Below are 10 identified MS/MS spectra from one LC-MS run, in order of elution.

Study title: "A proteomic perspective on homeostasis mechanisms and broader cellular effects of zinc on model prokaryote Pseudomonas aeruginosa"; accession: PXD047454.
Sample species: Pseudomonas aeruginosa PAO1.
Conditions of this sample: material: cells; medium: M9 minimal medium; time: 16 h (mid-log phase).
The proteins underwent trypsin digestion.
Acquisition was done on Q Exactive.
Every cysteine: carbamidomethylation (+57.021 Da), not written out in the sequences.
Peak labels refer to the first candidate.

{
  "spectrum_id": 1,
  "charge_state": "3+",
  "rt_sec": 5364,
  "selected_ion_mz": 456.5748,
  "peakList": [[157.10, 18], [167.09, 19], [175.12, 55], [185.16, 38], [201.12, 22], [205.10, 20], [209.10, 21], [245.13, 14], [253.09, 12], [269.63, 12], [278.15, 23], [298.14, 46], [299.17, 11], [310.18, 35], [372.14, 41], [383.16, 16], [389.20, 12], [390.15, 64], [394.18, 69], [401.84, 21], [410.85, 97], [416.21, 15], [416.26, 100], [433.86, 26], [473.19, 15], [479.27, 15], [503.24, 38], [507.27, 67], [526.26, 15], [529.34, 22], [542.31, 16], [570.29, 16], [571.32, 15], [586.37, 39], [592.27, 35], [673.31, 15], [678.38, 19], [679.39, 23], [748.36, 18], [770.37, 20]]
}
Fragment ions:
b4 394.18
b5 507.27
y5-H2O 503.24
y6 592.27
y2 278.15
b2 209.10
y8 748.36
b11-H2O++ 479.27
b5-H2O++ 245.13
internal-GQL 299.17
Best hit: HAGQLLGVAAGDMK
Confidence: 90%
Mods: none
Protein match: Methyl-accepting chemotaxis protein PctC (pctC, Q9HW93)
Location: 165-178
Residues the ladder does not order: H1-A2, G3-Q4, G7-V8, A9-D12, M13-K14

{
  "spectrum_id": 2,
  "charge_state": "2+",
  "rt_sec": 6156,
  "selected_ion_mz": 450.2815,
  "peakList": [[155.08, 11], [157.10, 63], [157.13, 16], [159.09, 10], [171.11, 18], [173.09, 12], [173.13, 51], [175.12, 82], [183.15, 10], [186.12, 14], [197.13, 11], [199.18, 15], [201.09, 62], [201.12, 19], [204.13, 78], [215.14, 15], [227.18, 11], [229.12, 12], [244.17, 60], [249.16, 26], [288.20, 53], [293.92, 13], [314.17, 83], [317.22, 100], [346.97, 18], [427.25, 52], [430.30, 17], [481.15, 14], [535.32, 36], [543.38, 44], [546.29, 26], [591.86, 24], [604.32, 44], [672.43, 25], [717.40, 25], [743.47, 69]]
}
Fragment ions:
y3 317.22
internal-AEI 314.17
y2 204.13
y7 743.47
b2 157.10
internal-AEII 427.25
y5 543.38
y6 672.43
y4 430.30
y2-H2O 186.12
Best hit: GVAEIIIGK
Confidence: 98%
Mods: none
Protein match: Replicative DNA helicase (dnaB, Q9HUN3)
Location: 423-431
Residues the ladder does not order: G1-V2, G8-K9

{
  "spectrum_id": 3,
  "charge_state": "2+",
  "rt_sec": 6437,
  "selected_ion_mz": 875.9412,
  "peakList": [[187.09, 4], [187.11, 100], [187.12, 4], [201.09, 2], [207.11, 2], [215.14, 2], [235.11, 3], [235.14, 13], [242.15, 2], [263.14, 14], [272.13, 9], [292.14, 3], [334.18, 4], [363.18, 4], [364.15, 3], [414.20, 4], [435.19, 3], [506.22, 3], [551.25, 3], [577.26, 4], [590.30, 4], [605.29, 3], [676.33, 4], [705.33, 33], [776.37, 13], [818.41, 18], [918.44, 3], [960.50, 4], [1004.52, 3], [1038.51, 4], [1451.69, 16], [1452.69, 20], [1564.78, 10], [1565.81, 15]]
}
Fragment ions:
y2 187.11
b15 M+1 1452.69
b15 1451.69
b2 263.14
a2 235.14
b16 1564.78
internal-AEA 272.13
b7 676.33
internal-ANLD 414.20
b3 334.18
b11 1038.51
internal-APGH 363.18
internal-PGHANL 590.30
internal-YA 235.11
internal-PGH 292.14
y10 1004.52
b6 605.29
internal-YAEA 435.19
internal-YAE 364.15
internal-AE 201.09
internal-YA-CO 207.11
Best hit: VYAEAAAAPGHANLDIPA
Confidence: 90%
Mods: none
Protein match: GDP-polyphosphate phosphotransferase (ppk2, Q9I6Z1)
Location: 340-357
Residues the ladder does not order: V1-Y2, E4-A6, P9-H11, A12-D15, P17-A18

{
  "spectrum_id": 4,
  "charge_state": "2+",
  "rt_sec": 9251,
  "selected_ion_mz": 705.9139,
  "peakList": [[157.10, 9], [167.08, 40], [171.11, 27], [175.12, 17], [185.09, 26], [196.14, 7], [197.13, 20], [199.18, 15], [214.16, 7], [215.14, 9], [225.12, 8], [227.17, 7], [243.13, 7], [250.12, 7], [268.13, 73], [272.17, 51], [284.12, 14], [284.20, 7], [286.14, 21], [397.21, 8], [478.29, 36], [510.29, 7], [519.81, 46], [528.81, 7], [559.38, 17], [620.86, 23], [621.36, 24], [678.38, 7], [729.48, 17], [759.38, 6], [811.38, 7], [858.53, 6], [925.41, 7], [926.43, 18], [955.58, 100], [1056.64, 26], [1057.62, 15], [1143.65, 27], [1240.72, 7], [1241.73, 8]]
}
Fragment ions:
y9 955.58
internal-PST-H2O 268.13
y10-H2O++ 519.81
internal-PS-H2O 167.08
y9++ 478.29
y11 1143.65
b2 171.11
y10 1056.64
internal-PS 185.09
y12++ M+1 621.36
y12++ 620.86
internal-PST 286.14
y7 729.48
y5 559.38
internal-IL-CO 199.18
internal-PEG 284.12
internal-PS-CO 157.10
internal-PEGI 397.21
y12 1240.72
internal-GIL 284.20
internal-PEGIL 510.29
y10++ 528.81
internal-IL 227.17
y8 858.53
Best hit: VAPSTPEGILSVIK
Confidence: 99%
Mods: none
Protein match: Probable 2-OH-lauroyltransferase (PA0011, Q9I7B5)
Location: 164-177
Residues the ladder does not order: V1-A2, G8-I9, L10-K14

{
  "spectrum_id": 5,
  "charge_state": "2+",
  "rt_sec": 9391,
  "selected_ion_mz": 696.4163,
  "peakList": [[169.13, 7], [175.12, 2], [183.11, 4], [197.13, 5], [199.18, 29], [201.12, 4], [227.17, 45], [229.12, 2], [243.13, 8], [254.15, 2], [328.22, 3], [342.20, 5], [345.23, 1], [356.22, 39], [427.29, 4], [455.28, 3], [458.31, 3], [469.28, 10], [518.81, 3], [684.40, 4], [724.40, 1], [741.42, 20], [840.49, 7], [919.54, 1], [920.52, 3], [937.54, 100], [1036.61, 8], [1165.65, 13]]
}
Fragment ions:
y9 937.54
b2 227.17
b3 356.22
a2 199.18
y7 741.42
y11 1165.65
y9++ 469.28
y10 1036.61
internal-LE 243.13
internal-VP-CO 169.13
y8 840.49
internal-VP 197.13
internal-LEV 342.20
internal-EV-CO 201.12
y6 684.40
a4 427.29
y4 458.31
a3 328.22
b4 455.28
y9-NH3 920.52
y10++ 518.81
y1 175.12
internal-EV 229.12
internal-PVG 254.15
y3 345.23
y7-NH3 724.40
y9-H2O 919.54
Best hit: ILEVPVGPELLGR
Confidence: 99%
Mods: none
Protein match: ATP synthase subunit alpha (atpA, Q9HT18)
Location: 95-107
Residues the ladder does not order: P8-E9, L11-G12

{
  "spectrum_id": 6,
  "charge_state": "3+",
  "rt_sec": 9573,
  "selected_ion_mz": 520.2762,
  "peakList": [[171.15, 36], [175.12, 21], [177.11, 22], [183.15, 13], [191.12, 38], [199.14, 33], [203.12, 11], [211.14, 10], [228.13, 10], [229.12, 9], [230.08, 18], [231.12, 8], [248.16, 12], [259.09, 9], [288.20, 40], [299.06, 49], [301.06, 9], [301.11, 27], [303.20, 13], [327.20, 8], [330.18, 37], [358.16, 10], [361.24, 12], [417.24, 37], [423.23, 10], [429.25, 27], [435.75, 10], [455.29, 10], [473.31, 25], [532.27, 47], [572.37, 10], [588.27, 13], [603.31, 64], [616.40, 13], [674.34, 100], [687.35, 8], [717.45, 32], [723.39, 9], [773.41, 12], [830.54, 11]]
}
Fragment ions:
y6 674.34
y5 603.31
y4 532.27
y2 288.20
y3 417.24
b3 330.18
a2 171.15
b2 199.14
b4 429.25
y1 175.12
y7 773.41
internal-VM-CO 203.12
internal-VEE 358.16
internal-VE 229.12
internal-EE 259.09
internal-VM 231.12
Best hit: VVMVVEEVAADELR
Confidence: 99%
Mods: none
Protein match: Pyruvate kinase (pykA, Q9HW72)
Location: 132-145
Residues the ladder does not order: V5-E7

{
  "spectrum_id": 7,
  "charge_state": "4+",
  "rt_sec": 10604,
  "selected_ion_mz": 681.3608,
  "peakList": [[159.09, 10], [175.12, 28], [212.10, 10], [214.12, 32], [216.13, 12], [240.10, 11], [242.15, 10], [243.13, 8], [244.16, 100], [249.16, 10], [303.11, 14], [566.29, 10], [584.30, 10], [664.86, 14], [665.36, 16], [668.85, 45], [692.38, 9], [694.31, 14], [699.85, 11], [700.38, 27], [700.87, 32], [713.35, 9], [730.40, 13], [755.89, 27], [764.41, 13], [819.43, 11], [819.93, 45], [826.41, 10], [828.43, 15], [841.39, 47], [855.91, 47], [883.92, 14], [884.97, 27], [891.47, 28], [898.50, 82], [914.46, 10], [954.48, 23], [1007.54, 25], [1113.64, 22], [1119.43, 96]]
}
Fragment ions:
y8 898.50
y15-NH3++ 819.93
y1 175.12
y14-NH3++ 755.89
y13++ 700.38
y16++ 884.97
b9 954.48
y12++ M+1 665.36
y15++ 828.43
y12++ 664.86
y14++ 764.41
y15-H2O++ 819.43
b6-H2O 566.29
b6 584.30
b7 713.35
Best hit: TPNASIEQLLQQASQSKPEEAALLR
Confidence: 90%
Mods: none
Protein match: Penicillin-binding protein activator (PA4423, Q9HVZ2)
Location: 34-58
Residues the ladder does not order: T1-I6, Q8-L9, S14-K17, P18-L24

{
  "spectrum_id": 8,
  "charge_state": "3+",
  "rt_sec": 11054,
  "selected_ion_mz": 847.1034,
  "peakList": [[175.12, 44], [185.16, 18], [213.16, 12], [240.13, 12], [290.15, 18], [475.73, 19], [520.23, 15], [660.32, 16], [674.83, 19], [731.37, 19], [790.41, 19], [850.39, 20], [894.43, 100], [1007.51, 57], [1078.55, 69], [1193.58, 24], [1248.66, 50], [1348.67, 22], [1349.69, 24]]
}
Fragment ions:
y7 894.43
y9 1078.55
y8 1007.51
y11 1248.66
y1 175.12
b13 1348.67
b8 790.41
y6 731.37
b9++ 475.73
b13++ 674.83
a2 185.16
y2 290.15
b2 213.16
Best hit: VIGGHTPQCLEVGIALYEQAIDR
Confidence: 99%
Mods: only the fixed ones
Protein match: UDP-N-acetyl-D-glucosamine 6-dehydrogenase (wbpA, G3XD94)
Location: 182-204
Residues the ladder does not order: V1-I2, G3-Q8, L10-V12, E18-I21

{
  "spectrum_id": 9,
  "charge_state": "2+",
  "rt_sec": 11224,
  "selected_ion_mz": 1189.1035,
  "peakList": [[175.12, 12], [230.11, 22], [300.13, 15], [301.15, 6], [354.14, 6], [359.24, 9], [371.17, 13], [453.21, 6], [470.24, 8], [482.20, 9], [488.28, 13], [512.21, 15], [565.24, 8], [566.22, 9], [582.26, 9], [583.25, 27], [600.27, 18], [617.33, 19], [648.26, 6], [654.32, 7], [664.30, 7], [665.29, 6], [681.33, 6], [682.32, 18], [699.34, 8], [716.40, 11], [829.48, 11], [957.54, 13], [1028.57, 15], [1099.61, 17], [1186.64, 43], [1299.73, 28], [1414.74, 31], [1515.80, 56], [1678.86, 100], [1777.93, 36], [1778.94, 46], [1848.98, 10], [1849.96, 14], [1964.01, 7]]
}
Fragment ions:
y15 1678.86
y14 1515.80
y16 M+1 1778.94
y11 1186.64
y16 1777.93
y13 1414.74
y12 1299.73
b6-NH3 583.25
b2 230.11
y5 617.33
b7-NH3 682.32
b6 600.27
y10 1099.61
internal-ANN 300.13
y9 1028.57
b5-NH3 512.21
internal-ANNA 371.17
y8 957.54
y4 488.28
y1 175.12
y7 829.48
y6 716.40
y17 1848.98
y3 359.24
b6-H2O 582.26
b7 699.34
b3 301.15
b7-H2O 681.33
Best hit: TQANNAVYTDISAAQLVEEAIR
Confidence: 99%
Mods: none
Protein match: Phosphoenolpyruvate carboxykinase (ATP) (pckA, Q9HTZ7)
Location: 2-23
Residues the ladder does not order: T1-Q2, A20-I21

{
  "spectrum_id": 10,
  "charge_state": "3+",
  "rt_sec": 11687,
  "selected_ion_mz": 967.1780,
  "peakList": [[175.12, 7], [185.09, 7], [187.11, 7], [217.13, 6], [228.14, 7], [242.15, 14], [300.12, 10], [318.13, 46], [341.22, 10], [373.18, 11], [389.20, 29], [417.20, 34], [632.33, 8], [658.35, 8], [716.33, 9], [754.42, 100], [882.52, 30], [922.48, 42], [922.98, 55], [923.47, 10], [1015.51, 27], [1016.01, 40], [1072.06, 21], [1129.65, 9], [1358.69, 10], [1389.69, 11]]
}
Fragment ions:
y7 754.42
y16++ M+1 922.98
b3 318.13
y16++ 922.48
y18++ M+1 1016.01
b4 417.20
y8 882.52
a4 389.20
y18++ 1015.51
y19++ 1072.06
internal-IQ 242.15
internal-PFQ 373.18
internal-VIQ 341.22
y12 1358.69
b3-H2O 300.12
b6 658.35
internal-QV 228.14
b2-H2O 185.09
y1 175.12
Best hit: TTDVIQVLGEPFQLDDFVKPPQLGSR
Confidence: 90%
Mods: none
Protein match: Branched chain amino acid ABC transporter ATP binding protein (PA4910, Q9HUQ3)
Location: 70-95
Residues the ladder does not order: T1-D3, I5-Q6, G9-E10, P11-L14, D15-V18, P20-S25